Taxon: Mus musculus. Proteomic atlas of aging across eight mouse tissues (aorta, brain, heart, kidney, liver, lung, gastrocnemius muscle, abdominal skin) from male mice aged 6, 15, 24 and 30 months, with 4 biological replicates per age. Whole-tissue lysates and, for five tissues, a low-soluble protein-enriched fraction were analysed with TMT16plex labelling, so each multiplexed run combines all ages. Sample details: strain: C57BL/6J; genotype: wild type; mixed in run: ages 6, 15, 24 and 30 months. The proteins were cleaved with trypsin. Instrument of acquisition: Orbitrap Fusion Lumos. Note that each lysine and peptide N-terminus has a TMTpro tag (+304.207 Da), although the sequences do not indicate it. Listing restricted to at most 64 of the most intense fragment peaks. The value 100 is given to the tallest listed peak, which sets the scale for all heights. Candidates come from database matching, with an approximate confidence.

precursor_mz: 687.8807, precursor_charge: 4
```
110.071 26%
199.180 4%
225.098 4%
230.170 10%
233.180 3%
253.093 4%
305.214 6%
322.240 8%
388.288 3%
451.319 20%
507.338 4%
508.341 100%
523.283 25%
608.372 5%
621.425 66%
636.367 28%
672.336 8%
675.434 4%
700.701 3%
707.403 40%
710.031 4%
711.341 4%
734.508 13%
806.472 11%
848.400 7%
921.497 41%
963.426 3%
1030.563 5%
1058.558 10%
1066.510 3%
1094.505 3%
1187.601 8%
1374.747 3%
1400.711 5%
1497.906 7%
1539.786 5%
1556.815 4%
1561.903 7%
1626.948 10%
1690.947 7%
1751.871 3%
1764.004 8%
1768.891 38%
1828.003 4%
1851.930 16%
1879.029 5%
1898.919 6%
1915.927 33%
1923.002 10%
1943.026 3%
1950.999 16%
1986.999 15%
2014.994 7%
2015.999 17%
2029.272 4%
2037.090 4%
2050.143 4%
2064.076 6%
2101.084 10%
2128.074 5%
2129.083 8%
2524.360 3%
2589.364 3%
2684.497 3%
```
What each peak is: {"451.319": "y1 +K", "508.341": "y2 +G", "621.425": "y3 +L", "734.508": "y4 +L", "1561.903": "y11", "1690.947": "y12 +E", "1828.003": "y13 +H", "1943.026": "y14 +D", "523.283": "b1 +W(+31.99)", "636.367": "b2 +L", "707.403": "b3 +A", "806.472": "b4 +V", "921.497": "b5 +D", "1058.558": "b6 +H", "1187.601": "b7 +E", "1400.711": "b9 +NV", "1556.815": "b10 +R", "1768.891": "b12 +PD", "1915.927": "b13 +M(+15.99)", "2014.994": "b14 +V", "672.336": "b14+++", "2128.074": "b15 +L", "710.031": "b15+++", "1497.906": "y11-CH4SO", "1626.948": "y12-CH4SO", "1764.004": "y13-CH4SO", "1879.029": "y14-CH4SO", "1539.786": "b10-NH3", "1751.871": "b12-NH3", "1851.930": "b13-CH4SO", "1950.999": "b14-CH4SO", "2064.076": "b15-CH4SO", "608.372": "a2", "1030.563": "a6", "1986.999": "a14", "1374.747": "prec++", "225.098": "DH-CO internal", "253.093": "DH internal", "110.071": "immonium H", "305.214": "cleaved tag", "2129.083": "b15 iso1"}
Best match: W(+31.99)LAVDHENVRPDM(+15.99)VLLGK (65%) or W(+31.99)LAVDHENVRP(+15.99)DMVLLGK (25%)
Protein: Ornithine aminotransferase, mitochondrial (Oat, P29758)
Organism: Mus musculus
Measured neutral mass: 2747.494 Da